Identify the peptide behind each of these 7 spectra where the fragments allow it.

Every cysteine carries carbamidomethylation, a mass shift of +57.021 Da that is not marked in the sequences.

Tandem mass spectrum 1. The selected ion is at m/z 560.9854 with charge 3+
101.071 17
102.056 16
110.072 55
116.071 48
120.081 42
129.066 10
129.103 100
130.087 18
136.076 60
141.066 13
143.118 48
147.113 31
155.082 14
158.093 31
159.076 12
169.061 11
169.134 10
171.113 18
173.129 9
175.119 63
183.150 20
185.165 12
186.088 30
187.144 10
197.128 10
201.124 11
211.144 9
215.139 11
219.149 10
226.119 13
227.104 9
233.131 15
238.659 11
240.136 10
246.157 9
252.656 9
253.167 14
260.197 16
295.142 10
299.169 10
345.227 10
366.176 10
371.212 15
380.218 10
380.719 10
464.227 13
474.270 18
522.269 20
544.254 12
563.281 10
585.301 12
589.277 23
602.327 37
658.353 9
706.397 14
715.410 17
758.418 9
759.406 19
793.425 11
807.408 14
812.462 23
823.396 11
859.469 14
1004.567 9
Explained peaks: 175.119 [y1 +R]; 246.157 [y2 +A]; 345.227 [y3 +V]; 474.270 [y4 +E]; 602.327 [y5 +Q]; 715.410 [y6 +L]; 812.462 [y7 +P]; 158.093 [y1-NH3]; 585.301 [y5-NH3]; 366.176 [internal VHE]; 101.071 [imm(Q)]; 102.056 [imm(E)]; 110.072 [imm(H)]; 136.076 [imm(Y)]
Possible sequences:
  IKVHEVYPLQEVAR [high, 98%]
Molecular formula: C77H125N21O21 | Theoretical neutral mass: 1679.9359 Da | Mass error: -0.9 ppm | Explained intensity: 31% | Organism: Neurospora crassa | Stretches of unproven order: I1-Y7

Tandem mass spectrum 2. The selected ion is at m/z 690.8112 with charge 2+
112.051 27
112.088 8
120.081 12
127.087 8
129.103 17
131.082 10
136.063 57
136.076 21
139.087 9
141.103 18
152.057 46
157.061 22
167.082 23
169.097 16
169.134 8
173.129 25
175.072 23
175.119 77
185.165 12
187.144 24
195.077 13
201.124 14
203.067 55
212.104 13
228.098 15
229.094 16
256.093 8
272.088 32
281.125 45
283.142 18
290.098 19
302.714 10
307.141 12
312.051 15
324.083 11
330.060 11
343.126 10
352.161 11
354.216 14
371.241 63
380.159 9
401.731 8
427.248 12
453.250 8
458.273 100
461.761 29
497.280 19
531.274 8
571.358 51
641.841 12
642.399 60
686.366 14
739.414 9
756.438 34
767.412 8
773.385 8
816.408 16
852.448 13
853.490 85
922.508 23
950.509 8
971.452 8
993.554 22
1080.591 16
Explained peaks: 175.119 [y1 +R]; 371.241 [y3 +PV]; 458.273 [y4 +S]; 571.358 [y5 +L]; 642.399 [y6 +A]; 756.438 [y7 +N]; 853.490 [y8 +P]; 427.248 [y8(2+)]; 203.067 [b2 +SD]; 290.098 [b3 +S]; 354.216 [y3-NH3]; 739.414 [y7-NH3]; 922.508 [y9-H3PO4]; 461.761 [y9-H3PO4(2+)]; 993.554 [y10-H3PO4]; 497.280 [y10-H3PO4(2+)]; 1080.591 [y11-H3PO4]; 272.088 [b3-H2O]; 343.126 [b4-H2O]; 175.072 [a2]; 173.129 [internal LS-CO]; 201.124 [internal LS]; 212.104 [internal PN]; 283.142 [internal PNA]; 112.088 [imm(R-NH3)]
Possible sequences:
  SDSAS[Phospho]PNALSPVR [high, 99%]
Molecular formula: C53H90N17O24P | Theoretical neutral mass: 1379.6082 Da | Mass error: -0.3 ppm | Explained intensity: 57% | Organism: Neurospora crassa | Stretches of unproven order: S1-D2, A4-S5, P11-V12

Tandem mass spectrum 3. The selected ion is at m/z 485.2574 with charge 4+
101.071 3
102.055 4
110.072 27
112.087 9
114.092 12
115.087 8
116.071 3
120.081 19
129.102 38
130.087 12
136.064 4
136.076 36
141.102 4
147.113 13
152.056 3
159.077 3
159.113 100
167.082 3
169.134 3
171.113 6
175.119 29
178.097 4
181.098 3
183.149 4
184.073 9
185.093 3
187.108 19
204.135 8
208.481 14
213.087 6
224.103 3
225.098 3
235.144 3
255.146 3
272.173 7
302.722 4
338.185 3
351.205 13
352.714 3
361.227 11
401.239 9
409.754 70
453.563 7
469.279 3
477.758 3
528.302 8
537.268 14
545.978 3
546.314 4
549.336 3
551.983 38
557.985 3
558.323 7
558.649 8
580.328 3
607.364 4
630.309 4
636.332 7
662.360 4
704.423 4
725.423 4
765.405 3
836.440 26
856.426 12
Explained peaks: 175.119 [y1 +R]; 272.173 [y2 +P]; 361.227 [y6(2+)]; 409.754 [y7(2+) +P]; 187.108 [b2 +SV]; 255.146 [y2-NH3]; 607.364 [y5-NH3]; 704.423 [y6-NH3]; 352.714 [y6-NH3(2+)]; 401.239 [y7-NH3(2+)]; 549.336 [y10-H3PO4(2+)]; 159.113 [a2]; 101.071 [imm(Q)]; 112.087 [imm(R-NH3)]
Possible sequences:
  SVASQNRPVT[Phospho]PPPRVPR [medium, 80%]
  SVAS[Phospho]QNRPVTPPPRVPR [very low, 10%]
Organism: Neurospora crassa

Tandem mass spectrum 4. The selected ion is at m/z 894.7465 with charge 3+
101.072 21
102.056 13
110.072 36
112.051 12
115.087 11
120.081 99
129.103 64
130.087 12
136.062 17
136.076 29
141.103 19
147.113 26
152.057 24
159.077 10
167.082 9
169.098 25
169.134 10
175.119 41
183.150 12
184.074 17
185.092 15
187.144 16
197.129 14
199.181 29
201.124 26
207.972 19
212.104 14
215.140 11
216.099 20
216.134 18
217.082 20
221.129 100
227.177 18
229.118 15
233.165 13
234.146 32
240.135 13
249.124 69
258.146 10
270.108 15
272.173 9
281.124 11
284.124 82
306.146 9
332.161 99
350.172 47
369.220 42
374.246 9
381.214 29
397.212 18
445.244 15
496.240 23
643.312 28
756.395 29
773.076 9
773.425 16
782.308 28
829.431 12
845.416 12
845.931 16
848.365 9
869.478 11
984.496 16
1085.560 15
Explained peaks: 147.113 [y1 +K]; 234.146 [y2 +S]; 381.214 [y3 +F]; 496.240 [y4 +D]; 643.312 [y5 +F]; 756.395 [y6 +L]; 869.478 [y7 +I]; 1085.560 [y9 +TD]; 249.124 [b2 +TF]; 350.172 [b3 +T]; 129.103 [y1-H2O]; 130.087 [y1-NH3]; 216.134 [y2-H2O]; 332.161 [b3-H2O]; 445.244 [b4-H2O]; 221.129 [a2]; 141.103 [internal PA-CO]; 169.098 [internal PA]; 187.144 [internal TL-CO]; 197.129 [internal TL-H2O]; 199.181 [internal IL-CO]; 201.124 [internal IS]; 212.104 [internal PN]; 215.140 [internal TL]; 217.082 [internal TD]; 227.177 [internal IL]; 229.118 [internal DI]; 284.124 [internal PAD]; 374.246 [internal ILF]; 397.212 [internal LPAD]; 120.081 [imm(F)]
Possible sequences:
  TFTLPADISSDS[Phospho]PNATDILFDFSK [medium, 65%]
  TFTLPADIS[Phospho]SDSPNATDILFDFSK [very low, 15%]
  TFTLPADISS[Phospho]DSPNATDILFDFSK [very low, 10%]
Organism: Neurospora crassa

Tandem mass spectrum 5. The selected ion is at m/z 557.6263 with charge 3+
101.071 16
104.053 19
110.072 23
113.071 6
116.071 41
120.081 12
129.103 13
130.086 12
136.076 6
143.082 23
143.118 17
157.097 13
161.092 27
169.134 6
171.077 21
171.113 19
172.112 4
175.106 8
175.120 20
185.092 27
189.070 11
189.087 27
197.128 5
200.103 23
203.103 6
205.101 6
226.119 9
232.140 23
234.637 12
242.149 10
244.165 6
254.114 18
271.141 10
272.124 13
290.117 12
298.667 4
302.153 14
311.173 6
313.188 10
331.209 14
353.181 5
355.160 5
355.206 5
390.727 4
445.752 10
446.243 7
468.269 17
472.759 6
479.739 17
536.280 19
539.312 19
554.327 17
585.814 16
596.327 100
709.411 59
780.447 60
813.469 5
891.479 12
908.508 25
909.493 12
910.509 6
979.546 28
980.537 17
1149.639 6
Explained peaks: 175.120 [y1 +R]; 232.140 [y2 +G]; 331.209 [y3 +V]; 468.269 [y4 +H]; 234.637 [y4(2+)]; 539.312 [y5 +A]; 596.327 [y6 +G]; 298.667 [y6(2+)]; 709.411 [y7 +L]; 355.206 [y7(2+)]; 780.447 [y8 +A]; 390.727 [y8(2+)]; 908.508 [y9 +Q]; 979.546 [y10 +A]; 1149.639 [y12 +GL]; 189.087 [b2 +ST]; 891.479 [y9-NH3]; 446.243 [y9-NH3(2+)]; 171.077 [b2-H2O]; 272.124 [b3-H2O]; 161.092 [a2]; 129.103 [internal VG-CO]; 143.118 [internal GL-CO]; 157.097 [internal VG]; 171.113 [internal GL]; 175.106 [internal TT-CO]; 185.092 [internal TT-H2O]; 189.070 [internal MG]; 200.103 [internal AQ]; 203.103 [internal TT]; 242.149 [internal GLA]; 271.141 [internal AQA]; 290.117 [internal TMG]; 302.153 [internal MGL]; 313.188 [internal LAQ]; 101.071 [imm(Q)]; 104.053 [imm(M)]; 110.072 [imm(H)]
Possible sequences:
  STTTMGLAQALGAHVGR [high, 99%]
Molecular formula: C69H119N23O23S | Theoretical neutral mass: 1669.8570 Da | Mass error: +0.0 ppm | Explained intensity: 72% | Organism: Neurospora crassa | Stretches of unproven order: S1-T2, T3-M5, G6-L7

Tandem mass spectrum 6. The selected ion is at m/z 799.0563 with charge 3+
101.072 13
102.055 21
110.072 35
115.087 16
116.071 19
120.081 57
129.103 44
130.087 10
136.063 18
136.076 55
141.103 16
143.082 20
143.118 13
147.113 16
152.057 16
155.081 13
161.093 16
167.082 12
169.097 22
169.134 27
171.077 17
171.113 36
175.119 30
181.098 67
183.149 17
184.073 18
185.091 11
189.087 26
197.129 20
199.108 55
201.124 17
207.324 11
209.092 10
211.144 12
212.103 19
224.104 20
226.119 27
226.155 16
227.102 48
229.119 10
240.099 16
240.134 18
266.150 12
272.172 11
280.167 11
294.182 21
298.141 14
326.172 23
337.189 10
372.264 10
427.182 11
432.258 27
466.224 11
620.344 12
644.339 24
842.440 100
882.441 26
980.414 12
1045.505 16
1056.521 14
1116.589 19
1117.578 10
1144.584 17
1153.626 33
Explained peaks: 175.119 [y1 +R]; 432.258 [y4 +LSG]; 644.339 [y6 +PD]; 842.440 [y8 +PT]; 1153.626 [y11 +PTL]; 980.414 [b9]; 882.441 [b9-H3PO4]; 1045.505 [b10-H3PO4]; 1144.584 [b11-H3PO4]; 326.172 [internal PDL]; 136.076 [imm(Y)]
Possible sequences:
  GRGLS[Phospho]INSDYVPTLPTPDLSGR [medium, 70%]
  GRGLSINS[Phospho]DYVPTLPTPDLSGR [very low, 15%]
Organism: Neurospora crassa

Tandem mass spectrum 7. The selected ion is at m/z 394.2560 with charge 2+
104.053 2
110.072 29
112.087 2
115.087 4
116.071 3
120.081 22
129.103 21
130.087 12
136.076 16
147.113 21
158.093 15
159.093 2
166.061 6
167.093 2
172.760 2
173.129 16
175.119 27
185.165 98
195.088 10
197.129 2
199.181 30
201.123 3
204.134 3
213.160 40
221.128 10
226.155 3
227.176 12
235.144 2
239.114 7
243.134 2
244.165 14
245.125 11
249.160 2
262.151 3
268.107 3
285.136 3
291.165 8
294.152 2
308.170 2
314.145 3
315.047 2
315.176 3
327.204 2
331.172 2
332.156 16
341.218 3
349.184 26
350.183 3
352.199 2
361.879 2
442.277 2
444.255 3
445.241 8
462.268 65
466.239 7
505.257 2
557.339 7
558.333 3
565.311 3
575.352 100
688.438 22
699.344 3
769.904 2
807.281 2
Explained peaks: 175.119 [y1 +R]; 262.151 [y2 +S]; 349.184 [y3 +S]; 462.268 [y4 +L]; 575.352 [y5 +I]; 688.438 [y6 +L]; 213.160 [b2 +VL]; 158.093 [y1-NH3]; 245.125 [y2-NH3]; 331.172 [y3-H2O]; 332.156 [y3-NH3]; 444.255 [y4-H2O]; 445.241 [y4-NH3]; 557.339 [y5-H2O]; 185.165 [a2]; 173.129 [internal LS-CO]; 199.181 [internal LI-CO]; 201.123 [internal LS]; 227.176 [internal LI]; 112.087 [imm(R-NH3)]
Possible sequences:
  VLILSSR [high, 99%]
Molecular formula: C35H66N10O10 | Theoretical neutral mass: 786.4963 Da | Mass error: +1.4 ppm | Explained intensity: 66% | Organism: Neurospora crassa | Stretches of unproven order: none

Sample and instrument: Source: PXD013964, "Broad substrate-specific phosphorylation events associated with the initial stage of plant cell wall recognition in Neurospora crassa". Organism: Neurospora crassa. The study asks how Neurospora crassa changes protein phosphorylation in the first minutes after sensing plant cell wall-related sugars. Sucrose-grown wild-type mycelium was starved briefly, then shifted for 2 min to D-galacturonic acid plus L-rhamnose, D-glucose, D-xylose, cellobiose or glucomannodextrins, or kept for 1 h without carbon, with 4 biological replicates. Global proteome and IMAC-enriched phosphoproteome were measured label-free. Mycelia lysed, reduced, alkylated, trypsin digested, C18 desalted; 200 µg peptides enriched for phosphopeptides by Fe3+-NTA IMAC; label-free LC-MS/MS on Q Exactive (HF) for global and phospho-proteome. Cleavage enzyme: trypsin.